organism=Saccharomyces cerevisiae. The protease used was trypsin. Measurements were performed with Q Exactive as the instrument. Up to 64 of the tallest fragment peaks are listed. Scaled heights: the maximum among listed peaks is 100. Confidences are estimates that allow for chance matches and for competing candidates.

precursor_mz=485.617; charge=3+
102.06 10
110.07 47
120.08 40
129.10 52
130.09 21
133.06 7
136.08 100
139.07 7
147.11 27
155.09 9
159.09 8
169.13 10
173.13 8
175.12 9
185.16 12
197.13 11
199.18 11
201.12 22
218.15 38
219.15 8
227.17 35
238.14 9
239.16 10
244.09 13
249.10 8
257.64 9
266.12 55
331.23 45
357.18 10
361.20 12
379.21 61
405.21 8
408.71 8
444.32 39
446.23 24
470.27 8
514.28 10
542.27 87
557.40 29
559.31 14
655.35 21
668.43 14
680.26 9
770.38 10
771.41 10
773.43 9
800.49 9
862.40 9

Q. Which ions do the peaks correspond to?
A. 147.11 -> y1 +K | 218.15 -> y2 +A | 331.23 -> y3 +L | 444.32 -> y4 +I | 557.40 -> y5 +L | 800.49 -> y7 +DQ | 266.12 -> b2 +HQ | 379.21 -> b3 +I | 542.27 -> b4 +Y | 655.35 -> b5 +L | 770.38 -> b6 +D | 129.10 -> y1-H2O | 130.09 -> y1-NH3 | 201.12 -> y2-NH3 | 668.43 -> y6-NH3 | 249.10 -> b2-NH3 | 361.20 -> b3-H2O | 514.28 -> a4 | 199.18 -> int LI-CO | 227.17 -> int LI | 244.09 -> int DQ | 357.18 -> int LDQ | 405.21 -> int QIY | 110.07 -> imm(H) | 136.08 -> imm(Y)

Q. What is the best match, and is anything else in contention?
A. HQIYLDQLILAK
Match confidence: very high, 99%

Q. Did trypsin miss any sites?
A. None were missed.

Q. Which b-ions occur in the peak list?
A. b2, b3, b4, b5 and b6.